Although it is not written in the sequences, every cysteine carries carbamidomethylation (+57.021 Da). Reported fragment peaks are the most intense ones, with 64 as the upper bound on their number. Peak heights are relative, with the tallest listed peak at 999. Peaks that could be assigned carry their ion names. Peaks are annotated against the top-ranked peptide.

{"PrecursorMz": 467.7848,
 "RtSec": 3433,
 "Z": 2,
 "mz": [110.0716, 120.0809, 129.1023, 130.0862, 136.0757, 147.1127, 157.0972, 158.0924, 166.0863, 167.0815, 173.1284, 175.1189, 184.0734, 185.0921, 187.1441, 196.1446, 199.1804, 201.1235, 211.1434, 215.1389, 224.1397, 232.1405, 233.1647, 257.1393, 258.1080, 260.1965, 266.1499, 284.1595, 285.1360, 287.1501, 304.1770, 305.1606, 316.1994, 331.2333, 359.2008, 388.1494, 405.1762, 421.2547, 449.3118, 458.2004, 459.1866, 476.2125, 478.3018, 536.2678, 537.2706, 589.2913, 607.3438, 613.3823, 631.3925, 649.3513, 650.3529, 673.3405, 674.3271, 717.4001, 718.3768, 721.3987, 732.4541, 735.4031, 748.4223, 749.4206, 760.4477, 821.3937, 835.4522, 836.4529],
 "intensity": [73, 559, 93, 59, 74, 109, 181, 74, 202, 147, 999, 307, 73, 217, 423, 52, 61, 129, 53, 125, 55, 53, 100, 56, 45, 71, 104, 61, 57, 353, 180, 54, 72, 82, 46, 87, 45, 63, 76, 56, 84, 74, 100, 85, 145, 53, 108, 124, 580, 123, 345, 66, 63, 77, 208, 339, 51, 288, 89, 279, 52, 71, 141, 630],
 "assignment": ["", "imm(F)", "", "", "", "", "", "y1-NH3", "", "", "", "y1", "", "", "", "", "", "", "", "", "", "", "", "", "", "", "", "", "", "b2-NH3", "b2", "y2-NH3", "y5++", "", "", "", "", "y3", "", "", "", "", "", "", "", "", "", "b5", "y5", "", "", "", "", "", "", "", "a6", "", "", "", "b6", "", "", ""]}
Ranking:
1. FRPLVFR, probable, 90%
PTMs: none | Molecular formula: C46H71N13O8 | Intensity explained: 25% | Bond coverage: 4 of 6 | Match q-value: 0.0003 | Source protein: GTP-binding protein AARP2 involved in 40S ribosome biogenesis (A0A0F7SK15) | Protein positions: 237-243 | Organism: Phaffia rhodozyma | Observed mass: 933.555 Da

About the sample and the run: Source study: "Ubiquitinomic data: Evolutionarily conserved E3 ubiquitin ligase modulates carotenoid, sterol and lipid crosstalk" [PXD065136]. In terms of species, the sample is from Phaffia rhodozyma. Conditions of this sample: strain: CBS 6938; material: cells; time: 12 h culture; extract: K-ε-GG ubiquitin remnant peptide enrichment. Proteins were subjected to digestion with trypsin. Instrument: Q Exactive HF-X; fragmentation: HCD.